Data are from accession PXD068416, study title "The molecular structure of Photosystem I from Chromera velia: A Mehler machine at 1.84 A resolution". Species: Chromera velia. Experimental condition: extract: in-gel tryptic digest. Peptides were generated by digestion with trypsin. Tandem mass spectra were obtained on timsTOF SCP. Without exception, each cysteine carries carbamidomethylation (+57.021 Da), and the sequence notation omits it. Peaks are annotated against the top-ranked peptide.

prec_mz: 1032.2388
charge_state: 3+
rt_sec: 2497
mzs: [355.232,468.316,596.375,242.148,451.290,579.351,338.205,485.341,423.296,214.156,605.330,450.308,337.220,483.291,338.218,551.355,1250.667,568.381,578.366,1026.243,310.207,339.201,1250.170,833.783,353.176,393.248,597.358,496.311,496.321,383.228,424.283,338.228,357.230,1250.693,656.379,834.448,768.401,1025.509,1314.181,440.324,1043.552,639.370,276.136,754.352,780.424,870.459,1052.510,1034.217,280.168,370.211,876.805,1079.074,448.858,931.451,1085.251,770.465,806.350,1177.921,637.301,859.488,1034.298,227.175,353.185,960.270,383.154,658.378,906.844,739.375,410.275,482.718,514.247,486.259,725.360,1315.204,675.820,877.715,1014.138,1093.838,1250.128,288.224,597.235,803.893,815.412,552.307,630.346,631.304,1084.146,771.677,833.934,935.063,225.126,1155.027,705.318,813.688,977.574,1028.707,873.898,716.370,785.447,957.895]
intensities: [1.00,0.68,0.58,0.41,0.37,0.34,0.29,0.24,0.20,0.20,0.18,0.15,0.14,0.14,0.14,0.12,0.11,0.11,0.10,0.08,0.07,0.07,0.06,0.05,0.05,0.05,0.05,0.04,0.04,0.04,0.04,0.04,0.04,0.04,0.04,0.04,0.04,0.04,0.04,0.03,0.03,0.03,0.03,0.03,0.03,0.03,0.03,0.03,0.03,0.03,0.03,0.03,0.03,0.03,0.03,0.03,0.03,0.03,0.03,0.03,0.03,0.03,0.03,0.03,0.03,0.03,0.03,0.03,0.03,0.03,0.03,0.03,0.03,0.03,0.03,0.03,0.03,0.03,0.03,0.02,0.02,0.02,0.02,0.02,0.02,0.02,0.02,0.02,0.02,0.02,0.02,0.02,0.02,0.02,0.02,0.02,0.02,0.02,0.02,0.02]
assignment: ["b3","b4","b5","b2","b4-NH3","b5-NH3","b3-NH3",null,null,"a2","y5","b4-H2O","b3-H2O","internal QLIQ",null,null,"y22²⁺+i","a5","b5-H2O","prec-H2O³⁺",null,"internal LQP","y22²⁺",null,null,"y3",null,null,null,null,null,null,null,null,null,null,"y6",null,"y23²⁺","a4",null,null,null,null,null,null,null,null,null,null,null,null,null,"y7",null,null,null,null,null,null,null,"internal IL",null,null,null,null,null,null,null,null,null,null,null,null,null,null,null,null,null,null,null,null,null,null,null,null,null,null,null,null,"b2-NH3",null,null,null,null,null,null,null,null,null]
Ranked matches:
- QILLQPVFAQLIQTASGKNIYYPDFVK 90%
Modifications: none; Molecular formula: C147H228N34O39; Explained intensity: 65%; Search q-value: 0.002; From protein: photosystem I (psaB, D9IXI4); Protein positions: 863-889; Measured neutral mass: 3093.695 Da